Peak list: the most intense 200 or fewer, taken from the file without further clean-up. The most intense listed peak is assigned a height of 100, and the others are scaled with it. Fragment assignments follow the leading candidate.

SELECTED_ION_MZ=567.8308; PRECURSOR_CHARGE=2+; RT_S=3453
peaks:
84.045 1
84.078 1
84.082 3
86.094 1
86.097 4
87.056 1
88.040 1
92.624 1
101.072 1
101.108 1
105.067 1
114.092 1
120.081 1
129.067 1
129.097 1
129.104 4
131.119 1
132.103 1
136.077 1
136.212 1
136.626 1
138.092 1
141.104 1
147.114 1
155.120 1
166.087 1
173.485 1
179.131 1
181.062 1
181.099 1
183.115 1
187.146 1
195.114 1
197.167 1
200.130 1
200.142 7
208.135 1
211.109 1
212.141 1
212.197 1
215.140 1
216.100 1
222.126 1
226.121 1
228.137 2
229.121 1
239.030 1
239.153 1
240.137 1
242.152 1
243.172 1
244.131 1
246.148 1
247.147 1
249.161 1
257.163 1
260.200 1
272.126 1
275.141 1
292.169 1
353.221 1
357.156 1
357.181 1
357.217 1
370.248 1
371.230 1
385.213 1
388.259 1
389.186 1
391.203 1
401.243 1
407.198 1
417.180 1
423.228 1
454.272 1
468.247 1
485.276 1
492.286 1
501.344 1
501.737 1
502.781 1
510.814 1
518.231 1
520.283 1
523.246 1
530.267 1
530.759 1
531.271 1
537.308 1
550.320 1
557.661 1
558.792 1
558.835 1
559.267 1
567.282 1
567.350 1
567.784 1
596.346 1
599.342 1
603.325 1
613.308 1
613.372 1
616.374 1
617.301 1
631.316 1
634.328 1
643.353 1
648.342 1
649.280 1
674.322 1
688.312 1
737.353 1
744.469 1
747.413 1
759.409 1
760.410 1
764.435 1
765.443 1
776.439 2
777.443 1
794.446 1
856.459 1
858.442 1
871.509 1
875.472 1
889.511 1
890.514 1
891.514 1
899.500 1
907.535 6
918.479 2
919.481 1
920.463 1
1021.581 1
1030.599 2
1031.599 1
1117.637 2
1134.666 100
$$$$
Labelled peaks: 147.114 [y1 +K]; 260.200 [y2 +L]; 744.469 [y6]; 907.535 [y7 +Y]; 454.272 [y7^2]; 510.814 [y8^2 +I]; 228.137 [b2 +NI]; 391.203 [b3 +Y]; 875.472 [b7]; 129.104 [y1-H2O]; 243.172 [y2-NH3]; 211.109 [b2-NH3]; 858.442 [b7-NH3]; 87.056 [a1]; 200.142 [a2]; 558.835 [p-H2O^2]; 1134.666 [p]; 84.045 [immonium E-H2O]; 84.082 [immonium K-NH3]; 86.097 [immonium L/I]; 101.108 [immonium K]; 136.077 [immonium Y]
Sequence: NIYNEKILK
P(correct): 0.55
Lower-ranked matches: NIYKDLQKL (0.25); none of these (0.20)
Neutral mass: 1133.647 Da

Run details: Origin (species): Homo sapiens. Recorded for this sample: run type: fraction series; strain: SK-N-MC expressing HLA-A*02:01; material: cells; health: Ewing sarcoma; treatment: untreated; extract: HLA class I peptides (bb7.2 immunoprecipitation); fraction: 4. Protease: none. Instrument for these spectra: Orbitrap Fusion.